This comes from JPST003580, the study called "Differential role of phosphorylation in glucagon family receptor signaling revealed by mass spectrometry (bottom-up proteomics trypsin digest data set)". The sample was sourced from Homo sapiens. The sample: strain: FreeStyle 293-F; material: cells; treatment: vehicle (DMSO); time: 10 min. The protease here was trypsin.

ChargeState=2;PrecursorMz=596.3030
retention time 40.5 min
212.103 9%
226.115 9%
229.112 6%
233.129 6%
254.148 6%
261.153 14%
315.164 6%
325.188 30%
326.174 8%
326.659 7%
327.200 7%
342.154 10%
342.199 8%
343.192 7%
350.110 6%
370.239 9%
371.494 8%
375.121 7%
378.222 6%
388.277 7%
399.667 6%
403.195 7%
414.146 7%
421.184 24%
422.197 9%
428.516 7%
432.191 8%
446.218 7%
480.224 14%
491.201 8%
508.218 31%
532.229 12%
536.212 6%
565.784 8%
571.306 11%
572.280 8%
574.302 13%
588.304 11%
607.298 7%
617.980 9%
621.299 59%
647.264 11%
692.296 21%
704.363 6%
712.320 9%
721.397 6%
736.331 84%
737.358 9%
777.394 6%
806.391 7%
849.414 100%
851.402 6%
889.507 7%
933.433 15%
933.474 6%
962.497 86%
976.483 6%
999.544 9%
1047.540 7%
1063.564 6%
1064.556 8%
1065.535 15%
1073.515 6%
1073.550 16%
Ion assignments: 212.103 = b2-H2O; 261.153 = y2; 325.188 = b3-H2O; 342.199 = ILD internal; 343.192 = b3; 421.184 = y3; 508.218 = y4; 571.306 = b5; 621.299 = y5; 736.331 = y6; 849.414 = y7; 962.497 = y8
Best hit: (cam)-ATILDLSC(cam)NK, probability 70%; else another sequence or form, probability 30%
Precursor neutral mass: 1190.591 Da